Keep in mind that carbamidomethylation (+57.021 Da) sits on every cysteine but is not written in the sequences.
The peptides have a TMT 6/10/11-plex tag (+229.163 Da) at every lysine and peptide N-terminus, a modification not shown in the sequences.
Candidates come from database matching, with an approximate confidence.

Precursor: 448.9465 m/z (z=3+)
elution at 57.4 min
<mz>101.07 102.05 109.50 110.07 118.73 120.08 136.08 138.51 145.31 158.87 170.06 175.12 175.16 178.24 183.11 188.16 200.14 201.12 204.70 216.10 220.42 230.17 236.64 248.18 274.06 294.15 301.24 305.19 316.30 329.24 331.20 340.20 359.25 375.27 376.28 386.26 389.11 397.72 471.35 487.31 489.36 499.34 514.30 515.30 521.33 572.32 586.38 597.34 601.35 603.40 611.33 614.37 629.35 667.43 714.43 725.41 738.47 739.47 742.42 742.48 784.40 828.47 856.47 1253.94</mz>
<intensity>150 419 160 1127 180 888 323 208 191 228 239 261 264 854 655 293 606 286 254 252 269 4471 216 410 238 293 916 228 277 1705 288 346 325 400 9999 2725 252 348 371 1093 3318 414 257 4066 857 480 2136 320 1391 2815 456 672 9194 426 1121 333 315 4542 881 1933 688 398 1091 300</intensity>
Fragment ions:
102.05	imm(E)
230.17	whole tag
301.24	a1
329.24	b1
359.25	y1-NH3
376.28	y1
386.26	b2
471.35	y2-H2O
487.31	a3
489.36	y2
515.30	b3
586.38	y3-NH3
601.35	a4
603.40	y3
611.33	b4-H2O
629.35	b4
725.41	b5-NH3
828.47	a6
856.47	b6
Interpretation: VGENLNIK
Conf.: 99%
Formula: C54[13C]8H107N13[15N]2O17
Calculated mass: 1343.8178 Da
Precursor mass error: -0.1 ppm
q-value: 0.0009
From protein: Isocitrate dehydrogenase [NADP] (IDH1, A0ABI7YFB6)
Protein positions: 412-419
Observed mass: 1343.818 Da

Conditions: Sampled organism(s): Felis catus. Conditions of this sample: material: kidney medulla. Proteins were cut into peptides with trypsin. The instrument was Orbitrap Fusion Lumos.